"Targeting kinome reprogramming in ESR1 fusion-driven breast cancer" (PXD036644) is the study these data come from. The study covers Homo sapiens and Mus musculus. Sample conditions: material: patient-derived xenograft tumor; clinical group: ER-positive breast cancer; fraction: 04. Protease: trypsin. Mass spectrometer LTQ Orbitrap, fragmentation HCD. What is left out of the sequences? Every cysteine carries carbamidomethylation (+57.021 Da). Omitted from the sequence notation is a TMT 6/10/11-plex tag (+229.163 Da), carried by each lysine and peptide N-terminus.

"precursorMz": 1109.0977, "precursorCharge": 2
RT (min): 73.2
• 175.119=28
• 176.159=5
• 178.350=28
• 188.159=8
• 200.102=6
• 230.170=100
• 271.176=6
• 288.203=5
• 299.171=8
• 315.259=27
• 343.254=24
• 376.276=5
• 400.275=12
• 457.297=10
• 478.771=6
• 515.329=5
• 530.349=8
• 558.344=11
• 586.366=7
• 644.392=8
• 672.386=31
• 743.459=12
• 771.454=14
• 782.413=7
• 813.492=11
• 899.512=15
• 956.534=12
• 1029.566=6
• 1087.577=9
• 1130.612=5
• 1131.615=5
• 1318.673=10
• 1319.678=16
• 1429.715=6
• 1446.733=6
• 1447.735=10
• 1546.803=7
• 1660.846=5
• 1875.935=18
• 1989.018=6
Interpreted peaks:
y1 +R: 175.119
y2 +L: 288.203
y4 +QV: 515.329
y5 +A: 586.366
y7 +QV: 813.492
y9 +SE: 1029.566
y10 +T: 1130.612
y12 +GM: 1318.673
y13 +Q: 1446.733
b1 +I: 343.254
b2 +G: 400.275
b3 +G: 457.297
b4 +T: 558.344
b5 +N: 672.386
b6 +V: 771.454
b7 +Q: 899.512
b8 +G: 956.534
b9 +M: 1087.577
y2-NH3: 271.176
y13-NH3: 1429.715
a1: 315.259
a4: 530.349
a5: 644.392
a6: 743.459
internal AQ: 200.102
internal QVA: 299.171
tag ion: 230.170
y10 iso1: 1131.615
y12 iso1: 1319.678
y13 iso1: 1447.735
Best candidate: IGGTNVQGMTSEQVAQVLR (confidence 0.99)
Modified residues: only the fixed ones
Molecular formula: C90[13C]4H162N27[15N]O31S
Calculated monoisotopic mass: 2216.1786 Da
Precursor mass error: +1.0 ppm
Measured neutral mass: 2216.181 Da